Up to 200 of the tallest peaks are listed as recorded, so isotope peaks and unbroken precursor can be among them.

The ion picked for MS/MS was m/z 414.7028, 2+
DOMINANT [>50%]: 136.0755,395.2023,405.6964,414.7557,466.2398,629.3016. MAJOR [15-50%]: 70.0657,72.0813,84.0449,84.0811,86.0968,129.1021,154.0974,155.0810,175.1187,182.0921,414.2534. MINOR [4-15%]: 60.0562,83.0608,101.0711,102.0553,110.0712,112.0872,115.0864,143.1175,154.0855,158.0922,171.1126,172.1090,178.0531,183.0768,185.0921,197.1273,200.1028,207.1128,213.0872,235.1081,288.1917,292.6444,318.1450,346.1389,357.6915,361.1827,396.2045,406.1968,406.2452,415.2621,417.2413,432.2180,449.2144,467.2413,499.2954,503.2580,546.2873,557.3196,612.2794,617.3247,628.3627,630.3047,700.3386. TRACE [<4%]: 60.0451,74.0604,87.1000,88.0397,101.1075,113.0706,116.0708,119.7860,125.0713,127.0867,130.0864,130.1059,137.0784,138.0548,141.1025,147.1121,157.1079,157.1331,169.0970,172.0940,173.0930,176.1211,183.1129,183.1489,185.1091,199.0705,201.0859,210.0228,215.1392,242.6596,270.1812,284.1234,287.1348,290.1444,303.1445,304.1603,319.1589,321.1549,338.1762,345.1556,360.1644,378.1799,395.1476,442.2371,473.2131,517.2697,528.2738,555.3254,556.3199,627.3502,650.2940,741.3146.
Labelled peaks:
175.1187: y1
395.2023: y3
466.2398: y4
629.3016: y5
700.3386: y6
200.1028: b2
157.1079: y1-H2O
158.0922: y1-NH3
321.1549: y2-NH3
378.1799: y3-NH3
449.2144: y4-NH3
612.2794: y5-NH3
182.0921: b2-H2O
183.0768: b2-NH3
345.1556: b3-H2O
346.1389: b3-NH3
473.2131: b5-H2O
101.0711: a1
172.1090: a2
405.6964: prec-H2O²⁺
207.1128: AY-CO internal
235.1081: AY internal
84.0449: Imm-Q-NH3
112.0872: Imm-R-NH3
136.0755: Imm-Y
137.0784: Imm-Y isotope
176.1211: y1 isotope
396.2045: y3 isotope
406.1968: prec-H2O²⁺ isotope
467.2413: y4 isotope
630.3047: y5 isotope
Call: QAYAGYR
Est. probability: 99%
PTMs: none | Elemental formula: C37H53N11O11 | Precursor error: -1.9 ppm | Bond coverage: 5 of 6 | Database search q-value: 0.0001 | Protein's organism: Amycolatopsis mediterranei | Neutral mass: 827.391 Da | Residues whose order the peaks leave open: G5-Y6
Another precursor seems to contribute: DPAEIER (2+), giving b2 213.0872, b3 284.1234, y2 304.1603, y3 417.2413, y4 546.2873, y5 617.3247

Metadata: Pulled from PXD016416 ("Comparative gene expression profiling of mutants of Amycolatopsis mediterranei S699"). Sampled organism(s): Amycolatopsis mediterranei S699. Experimental condition: material: cells. The protease used was trypsin. The instrument in this experiment was Q Exactive.